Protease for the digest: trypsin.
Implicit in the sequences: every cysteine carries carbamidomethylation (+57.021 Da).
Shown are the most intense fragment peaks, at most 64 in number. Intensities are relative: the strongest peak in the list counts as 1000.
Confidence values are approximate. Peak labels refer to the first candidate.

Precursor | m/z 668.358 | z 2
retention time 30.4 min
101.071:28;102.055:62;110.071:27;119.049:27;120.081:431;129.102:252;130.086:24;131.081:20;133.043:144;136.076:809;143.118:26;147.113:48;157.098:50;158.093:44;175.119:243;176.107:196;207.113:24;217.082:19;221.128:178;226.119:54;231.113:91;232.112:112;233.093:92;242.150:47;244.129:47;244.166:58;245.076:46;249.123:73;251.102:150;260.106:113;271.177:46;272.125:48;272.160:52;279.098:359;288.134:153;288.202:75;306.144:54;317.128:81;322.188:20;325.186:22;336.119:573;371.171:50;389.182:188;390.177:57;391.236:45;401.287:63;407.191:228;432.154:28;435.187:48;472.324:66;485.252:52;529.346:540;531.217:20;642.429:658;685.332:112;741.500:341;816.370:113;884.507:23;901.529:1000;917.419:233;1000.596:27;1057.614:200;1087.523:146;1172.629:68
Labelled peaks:
ion	m/z
y8	901.529
immonium Y	136.076
y6	642.429
b3	336.119
y5	529.346
b2	279.098
y7	741.500
internal GV-CO	129.102
y1	175.119
b9-H2O	917.419
a4	407.191
y10	1057.614
a2	251.102
immonium C(cam)	133.043
internal VC	260.106
internal VC-CO	232.112
internal GVC	317.128
y2	288.202
y4	472.324
y3	401.287
internal GV	157.098
internal DGV	272.125
b4	435.187
internal LGA	242.150
y2-NH3	271.177
y1-NH3	158.093
internal DGVC	432.154
y9	1000.596
y8-NH3	884.507
Leading candidate: YDGVCVLGAIIR
Reliability: secure
PTMs: only the fixed ones | Elemental formula: C59H98N16O17S | Theoretical neutral mass: 1334.7017 Da | Backbone bonds with an ion: 10 of 11 | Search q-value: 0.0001 | Protein's organism: Helicobacter pylori | Measured neutral mass: 1334.701 Da | Residues whose order the peaks leave open: Y1-D2